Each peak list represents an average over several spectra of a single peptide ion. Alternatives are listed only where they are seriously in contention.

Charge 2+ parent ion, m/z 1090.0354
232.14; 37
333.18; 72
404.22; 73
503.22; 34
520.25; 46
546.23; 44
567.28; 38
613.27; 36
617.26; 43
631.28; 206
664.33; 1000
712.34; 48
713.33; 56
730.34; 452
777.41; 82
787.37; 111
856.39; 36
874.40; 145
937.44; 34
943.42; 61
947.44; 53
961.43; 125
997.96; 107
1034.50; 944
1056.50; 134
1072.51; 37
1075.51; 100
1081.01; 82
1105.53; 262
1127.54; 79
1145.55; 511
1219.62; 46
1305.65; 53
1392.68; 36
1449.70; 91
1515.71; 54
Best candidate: AITC[Carbamidomethyl]GQVGSSLAPC[Carbamidomethyl]IPYATGR (99%)
Molecular formula: C92H151N27O30S2; Theoretical neutral mass: 2178.0562 Da; Share of listed intensity explained: 93%; Residues the ladder does not order: A1-I2, C4-G5, G20-R21
Ion assignments:
232.14; 37 "y2"
333.18; 72 "y3"
404.22; 73 "y4"
503.22; 34 "b5"
520.25; 46 "n/a"
546.23; 44 "n/a"
567.28; 38 "y5"
613.27; 36 "b6-H2O"
617.26; 43 "n/a"
631.28; 206 "b6"
664.33; 1000 "y6"
712.34; 48 "b7-H2O"
713.33; 56 "n/a"
730.34; 452 "b7"
777.41; 82 "y7"
787.37; 111 "b8"
856.39; 36 "b9-H2O"
874.40; 145 "b9"
937.44; 34 "y8"
943.42; 61 "b10-H2O"
947.44; 53 "y18^2"
961.43; 125 "b10"
997.96; 107 "y19^2"
1034.50; 944 "y9"
1056.50; 134 "b11-H2O"
1072.51; 37 "n/a"
1075.51; 100 "n/a"
1081.01; 82 "prec-H2O^2"
1105.53; 262 "y10"
1127.54; 79 "b12-H2O"
1145.55; 511 "b12"
1219.62; 46 "n/a"
1305.65; 53 "y12"
1392.68; 36 "y13"
1449.70; 91 "y14"
1515.71; 54 "b15"

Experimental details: Taxon: Zea mays. Acquired with CID fragmentation.